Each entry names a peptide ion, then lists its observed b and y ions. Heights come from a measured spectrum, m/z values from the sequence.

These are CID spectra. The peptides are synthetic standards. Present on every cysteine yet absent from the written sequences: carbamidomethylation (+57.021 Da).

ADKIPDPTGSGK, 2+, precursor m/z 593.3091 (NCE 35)
187.071 1 b(2)
204.134 1 y(2)
291.166 1 y(3)
315.166 9 b(3)
331.161 1 y(7)^2
348.188 1 y(4)
369.195 1 b(7)^2
379.688 1 y(8)^2
428.250 57 b(4)
436.230 1 y(9)^2
448.230 1 b(9)^2
449.235 1 y(5)
491.746 1 b(10)^2
500.277 14 y(10)^2
525.303 1 b(5)
546.288 29 y(6)
557.791 1 y(11)^2
640.330 14 b(6)
661.315 1 y(7)
737.383 1 b(7)
758.368 100 y(8)
838.430 1 b(8)
871.452 12 y(9)
895.452 1 b(9)
982.484 1 b(10)
999.547 1 y(10)
1039.505 1 b(11)

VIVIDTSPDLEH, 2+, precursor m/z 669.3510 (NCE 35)
213.160 26 b(2)
285.119 1 y(2)
312.228 44 b(3)
349.161 1 y(6)^2
398.203 5 y(3)
425.312 21 b(4)
457.199 1 y(8)^2
513.230 3 y(4)
513.741 3 y(9)^2
540.339 22 b(5)
563.275 51 y(10)^2
610.283 76 y(5)
619.817 4 y(11)^2
641.387 22 b(6)
697.315 48 y(6)
728.419 21 b(7)
798.363 46 y(7)
825.472 1 b(8)
913.390 100 y(8)
940.499 2 b(9)
1026.474 79 y(9)
1053.583 2 b(10)
1125.542 71 y(10)
1182.625 3 b(11)
1238.626 1 y(11)

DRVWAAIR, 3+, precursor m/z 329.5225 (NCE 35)
88.063 1 y(1)^2
136.571 1 b(2)^2
175.119 31 y(1)
180.124 24 y(3)^2
186.106 2 b(3)^2
272.135 100 b(2)
279.145 54 b(4)^2
288.203 9 y(2)
308.682 4 y(5)^2
314.664 14 b(5)^2
350.182 2 b(6)^2
359.240 55 y(3)
371.204 16 b(3)
406.724 35 b(7)^2
430.277 6 y(4)
436.267 5 y(7)^2
557.283 2 b(4)
628.320 14 b(5)
699.357 1 b(6)